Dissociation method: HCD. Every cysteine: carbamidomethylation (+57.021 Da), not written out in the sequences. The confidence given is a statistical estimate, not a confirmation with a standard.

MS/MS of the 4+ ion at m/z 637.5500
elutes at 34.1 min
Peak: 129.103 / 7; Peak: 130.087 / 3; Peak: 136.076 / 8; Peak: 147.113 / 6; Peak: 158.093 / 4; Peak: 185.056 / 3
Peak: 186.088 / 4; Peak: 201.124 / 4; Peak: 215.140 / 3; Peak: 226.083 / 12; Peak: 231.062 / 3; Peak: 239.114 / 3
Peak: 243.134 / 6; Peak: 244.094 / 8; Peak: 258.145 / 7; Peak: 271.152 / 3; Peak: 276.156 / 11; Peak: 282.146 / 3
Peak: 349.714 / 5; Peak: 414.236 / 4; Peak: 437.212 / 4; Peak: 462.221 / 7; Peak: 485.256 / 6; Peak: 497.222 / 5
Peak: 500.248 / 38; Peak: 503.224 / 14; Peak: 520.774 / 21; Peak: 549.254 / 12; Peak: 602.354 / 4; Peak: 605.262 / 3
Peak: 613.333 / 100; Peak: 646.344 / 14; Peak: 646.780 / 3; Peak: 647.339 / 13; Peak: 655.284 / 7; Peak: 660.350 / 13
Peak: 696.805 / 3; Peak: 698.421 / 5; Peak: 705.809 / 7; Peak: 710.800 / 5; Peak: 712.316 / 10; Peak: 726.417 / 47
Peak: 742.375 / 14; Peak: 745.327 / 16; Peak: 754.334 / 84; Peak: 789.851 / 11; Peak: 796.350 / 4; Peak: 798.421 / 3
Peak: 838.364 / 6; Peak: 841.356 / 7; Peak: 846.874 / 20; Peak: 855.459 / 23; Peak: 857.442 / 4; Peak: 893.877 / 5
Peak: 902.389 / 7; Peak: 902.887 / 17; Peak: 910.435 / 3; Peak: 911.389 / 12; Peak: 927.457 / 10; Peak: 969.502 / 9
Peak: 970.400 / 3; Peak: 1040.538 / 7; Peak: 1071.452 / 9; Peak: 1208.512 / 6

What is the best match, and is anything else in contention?
* LRDDIIENAPTTHTEEYSGEEK: 90%

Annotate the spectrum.
* 129.103 = y_1-18
* 130.087 = y_1-17
* 136.076 = imm(Y)
* 147.113 = y_1
* 158.093 = NA-28 internal
* 186.088 = NA internal
* 215.140 = IE-28 internal
* 226.083 = EN-18 internal
* 231.062 = DD internal
* 239.114 = TH internal
* 243.134 = IE internal
* 244.094 = EN internal
* 258.145 = y_2-18
* 276.156 = y_2
* 462.221 = y_4
* 485.256 = b_8(2+)
* 500.248 = b_4
* 503.224 = y_13(3+)
* 520.774 = b_9(2+)
* 549.254 = y_5
* 613.333 = b_5
* 655.284 = y_11(2+)
* 696.805 = y_12-18(2+)
* 698.421 = a_6
* 705.809 = y_12(2+)
* 712.316 = y_6
* 726.417 = b_6
* 745.327 = y_13-18(2+)
* 754.334 = y_13(2+)
* 789.851 = y_14(2+)
* 838.364 = y_15-17(2+)
* 841.356 = y_7
* 846.874 = y_15(2+)
* 855.459 = b_7
* 902.389 = y_16-18(2+)
* 902.887 = y_16-17(2+)
* 911.389 = y_16(2+)
* 969.502 = b_8
* 970.400 = y_8
* 1040.538 = b_9
* 1071.452 = y_9
* 1208.512 = y_10